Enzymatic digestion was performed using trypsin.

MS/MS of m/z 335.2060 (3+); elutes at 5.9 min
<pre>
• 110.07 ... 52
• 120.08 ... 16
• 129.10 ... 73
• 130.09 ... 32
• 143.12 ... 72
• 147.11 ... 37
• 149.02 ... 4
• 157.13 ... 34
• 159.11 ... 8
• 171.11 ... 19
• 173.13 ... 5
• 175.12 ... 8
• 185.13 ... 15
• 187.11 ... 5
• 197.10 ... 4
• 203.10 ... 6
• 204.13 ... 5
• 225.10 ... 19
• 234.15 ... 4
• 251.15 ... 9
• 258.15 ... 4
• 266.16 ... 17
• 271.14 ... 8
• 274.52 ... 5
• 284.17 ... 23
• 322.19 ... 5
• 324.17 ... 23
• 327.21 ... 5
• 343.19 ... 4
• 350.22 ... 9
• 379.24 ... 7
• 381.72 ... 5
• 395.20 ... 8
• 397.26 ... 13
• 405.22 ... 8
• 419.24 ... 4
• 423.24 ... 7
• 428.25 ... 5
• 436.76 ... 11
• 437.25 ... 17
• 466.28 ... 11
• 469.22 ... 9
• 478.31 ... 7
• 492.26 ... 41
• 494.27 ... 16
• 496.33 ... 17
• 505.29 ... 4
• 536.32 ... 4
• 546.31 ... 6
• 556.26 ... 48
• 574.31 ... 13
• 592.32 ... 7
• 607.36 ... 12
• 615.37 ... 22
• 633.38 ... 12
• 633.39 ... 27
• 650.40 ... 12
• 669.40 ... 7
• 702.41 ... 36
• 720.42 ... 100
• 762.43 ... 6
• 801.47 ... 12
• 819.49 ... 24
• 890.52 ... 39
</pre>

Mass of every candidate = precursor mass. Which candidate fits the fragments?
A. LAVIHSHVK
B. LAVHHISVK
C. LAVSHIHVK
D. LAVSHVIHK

D (LAVSHVIHK). For the b and y ions, the match counts are 5 for A, 5 for B, 7 for C and 10 for D.

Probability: 0.99
Peak identities:
147.11  y(1)+
284.17  y(2)+
397.26  y(3)+
496.33  y(4)+
633.38  y(5)+
720.42  y(6)+
819.49  y(7)+
890.52  y(8)+
185.13  b(2)+
607.36  b(6)+
129.10  y(1)-H2O+
266.16  y(2)-H2O+
379.24  y(3)-H2O+
478.31  y(4)-H2O+
702.41  y(6)-H2O+
801.47  y(7)-H2O+
436.76  y(8)-H2O++
437.25  y(8)-NH3++
157.13  a(2)+
143.12  int AV-CO
171.11  int AV
187.11  int VS
197.10  int SH-CO
225.10  int SH
251.15  int IH
258.15  int AVS
324.17  int VSH
350.22  int HVI
395.20  int AVSH
423.24  int VSHV
110.07  H immonium